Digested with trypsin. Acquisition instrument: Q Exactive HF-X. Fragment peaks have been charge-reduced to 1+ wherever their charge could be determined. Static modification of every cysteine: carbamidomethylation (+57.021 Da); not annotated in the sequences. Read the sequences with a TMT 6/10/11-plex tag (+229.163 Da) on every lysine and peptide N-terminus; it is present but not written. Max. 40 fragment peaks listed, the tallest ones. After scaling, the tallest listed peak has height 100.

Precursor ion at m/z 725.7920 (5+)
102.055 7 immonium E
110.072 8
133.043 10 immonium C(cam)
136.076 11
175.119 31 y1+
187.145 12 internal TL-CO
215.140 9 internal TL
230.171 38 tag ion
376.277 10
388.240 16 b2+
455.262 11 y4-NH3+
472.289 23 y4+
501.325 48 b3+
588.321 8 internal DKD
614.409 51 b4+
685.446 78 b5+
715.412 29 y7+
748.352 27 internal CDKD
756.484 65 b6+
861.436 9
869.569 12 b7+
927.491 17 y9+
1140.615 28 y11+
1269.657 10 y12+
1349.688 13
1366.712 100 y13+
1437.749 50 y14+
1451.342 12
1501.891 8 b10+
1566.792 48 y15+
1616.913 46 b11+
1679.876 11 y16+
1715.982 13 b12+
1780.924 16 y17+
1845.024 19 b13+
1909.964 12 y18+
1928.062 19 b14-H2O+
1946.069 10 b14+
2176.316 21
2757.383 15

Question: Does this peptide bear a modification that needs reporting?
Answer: The answer is no.

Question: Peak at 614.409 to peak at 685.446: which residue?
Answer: The distance between the peaks is 71.037, which fits the residue mass of alanine (A), 71.037.

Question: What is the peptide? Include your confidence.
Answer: SALIAALCDKDVETLEAPEGRPDSGVPSLR, 99%

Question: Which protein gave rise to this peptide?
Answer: Immunity-related GTPase family Q protein (IRGQ, Q8WZA9), residues 21 to 50.